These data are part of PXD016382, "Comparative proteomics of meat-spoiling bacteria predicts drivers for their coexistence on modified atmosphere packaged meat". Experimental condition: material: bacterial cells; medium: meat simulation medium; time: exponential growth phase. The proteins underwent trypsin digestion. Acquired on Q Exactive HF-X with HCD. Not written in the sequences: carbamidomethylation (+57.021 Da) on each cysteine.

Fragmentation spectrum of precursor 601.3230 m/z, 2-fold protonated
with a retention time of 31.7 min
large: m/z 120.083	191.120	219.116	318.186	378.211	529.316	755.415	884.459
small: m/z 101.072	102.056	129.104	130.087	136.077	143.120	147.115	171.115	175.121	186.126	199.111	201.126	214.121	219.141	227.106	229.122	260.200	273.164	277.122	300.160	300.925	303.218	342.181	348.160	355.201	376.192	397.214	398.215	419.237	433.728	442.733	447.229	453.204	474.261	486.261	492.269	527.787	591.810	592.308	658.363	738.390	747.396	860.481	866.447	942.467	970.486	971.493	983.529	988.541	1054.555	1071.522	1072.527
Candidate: FAVEPEPEKR (99%)
PTMs: none; Elemental formula: C54H84N14O17; Precursor mass error: +14.6 ppm; Protein: SPJ_0845 family protein (RAK27_05985, A0AAW9JZY5); Protein positions: 24-33; Species: Carnobacterium maltaromaticum; Precursor neutral mass: 1200.631 Da; Residues whose order the peaks leave open: P7-E8
Assigned peaks: 102.056 = imm E; 120.083 = imm F; 143.120 = int. AV-CO; 171.115 = int. AV; 175.121 = y_1; 191.120 = a_2; 199.111 = int. EP-CO; 201.126 = int. VE-CO; 219.116 = b_2; 227.106 = int. EP; 229.122 = int. VE; 300.160 = int. AVE; 303.218 = y_2; 318.186 = b_3; 355.201 = int. PEK; 378.211 = y_6++; 397.214 = int. AVEP; 419.237 = a_4; 433.728 = y_7-H2O++; 442.733 = y_7++; 447.229 = b_4; 453.204 = int. EPEP; 492.269 = y_8++; 527.787 = y_9++; 529.316 = y_4; 658.363 = y_5; 738.390 = y_6-NH3; 755.415 = y_6; 866.447 = y_7-H2O; 884.459 = y_7; 983.529 = y_8